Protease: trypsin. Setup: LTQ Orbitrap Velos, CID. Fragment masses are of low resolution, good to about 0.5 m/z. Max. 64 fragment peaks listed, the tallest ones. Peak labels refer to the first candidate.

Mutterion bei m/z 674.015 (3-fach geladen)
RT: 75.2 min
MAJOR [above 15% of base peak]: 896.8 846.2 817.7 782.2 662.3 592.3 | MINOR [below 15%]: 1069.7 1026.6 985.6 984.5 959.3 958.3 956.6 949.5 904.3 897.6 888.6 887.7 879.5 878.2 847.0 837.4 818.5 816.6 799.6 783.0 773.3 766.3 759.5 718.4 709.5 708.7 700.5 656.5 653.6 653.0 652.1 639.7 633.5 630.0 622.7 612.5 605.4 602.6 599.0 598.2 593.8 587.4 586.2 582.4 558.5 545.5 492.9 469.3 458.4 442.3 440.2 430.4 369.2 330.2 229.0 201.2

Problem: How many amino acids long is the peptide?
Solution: Residue count: 20.

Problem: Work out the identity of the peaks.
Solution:
  201.2 a2
  458.4 b5
  492.9 b10-H2O²⁺
  592.3 y18-H2O³⁺
  598.2 y18³⁺
  602.6 y12²⁺
  605.4 b6
  612.5 y6
  652.1 y13²⁺
  708.7 y14²⁺
  718.4 b7
  782.2 y15²⁺
  816.6 y8
  817.7 b8 or y16²⁺
  846.2 y17²⁺
  878.2 b18-H2O²⁺
  896.8 y18²⁺

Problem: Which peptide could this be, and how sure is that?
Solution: DLTGAFLVNAMAGFGIGHTK (99%)